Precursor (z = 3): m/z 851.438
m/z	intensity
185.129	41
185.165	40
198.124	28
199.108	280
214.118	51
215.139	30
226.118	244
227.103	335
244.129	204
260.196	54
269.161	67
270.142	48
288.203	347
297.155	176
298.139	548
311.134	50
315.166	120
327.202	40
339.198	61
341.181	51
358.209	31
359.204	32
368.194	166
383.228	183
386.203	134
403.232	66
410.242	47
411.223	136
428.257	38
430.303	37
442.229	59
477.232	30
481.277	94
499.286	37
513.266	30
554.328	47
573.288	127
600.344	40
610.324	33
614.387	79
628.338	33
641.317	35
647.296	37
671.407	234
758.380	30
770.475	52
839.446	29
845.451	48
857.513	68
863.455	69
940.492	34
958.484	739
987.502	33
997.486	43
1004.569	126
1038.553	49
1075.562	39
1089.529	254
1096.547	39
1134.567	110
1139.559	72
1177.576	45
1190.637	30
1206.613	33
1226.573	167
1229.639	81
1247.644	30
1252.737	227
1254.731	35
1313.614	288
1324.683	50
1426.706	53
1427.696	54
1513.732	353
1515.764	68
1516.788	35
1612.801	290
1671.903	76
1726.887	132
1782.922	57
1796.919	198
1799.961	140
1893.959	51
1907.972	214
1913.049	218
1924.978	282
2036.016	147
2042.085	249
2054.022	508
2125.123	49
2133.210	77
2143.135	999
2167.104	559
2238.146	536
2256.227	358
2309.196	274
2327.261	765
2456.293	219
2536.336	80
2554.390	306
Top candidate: AATAALEQALVSLSHMPTLEDDLR
P(correct): 99%
Modified residues: none
Molecular formula: C109H182N30O38S
Theoretical neutral mass: 2551.2952 Da
Intensity explained: 48%
Cleavages seen: 17 of 23
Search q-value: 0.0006
Species: Nematostella vectensis
Observed mass: 2551.292 Da
Order not fixed by the main ion series: A1-T3, P17-L19, E20-D21, L23-R24
Peak labels: internal AL = 185.129, internal PT = 199.108, internal TL = 215.139, b3-H2O = 226.118, b3 = 244.129, y2 = 288.203, b4-H2O = 297.155, b4 = 315.166, a5 = 358.209, b5-H2O = 368.194, b5 = 386.203, y3 = 403.232, internal ALEQ = 442.229, b6-H2O = 481.277, b6 = 499.286, b7-H2O = 610.324, b7 = 628.338, y5 = 647.296, y15 2+ = 863.455, y8 = 958.484, y9 = 1089.529, y10 = 1226.573, y11 = 1313.614, y12 = 1426.706, y13 = 1513.732, y14 = 1612.801, y16 = 1796.919, y17-NH3 = 1907.972, y17 = 1924.978, y18-H2O = 2036.016, y18 = 2054.022, y19 = 2167.104, y20 = 2238.146, y21 = 2309.196

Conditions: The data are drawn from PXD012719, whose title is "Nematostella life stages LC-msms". The analysed material came from Nematostella vectensis. Proteolysis: trypsin. Measured on Q Exactive. Charge deconvolution was applied to those fragments whose charge was readable.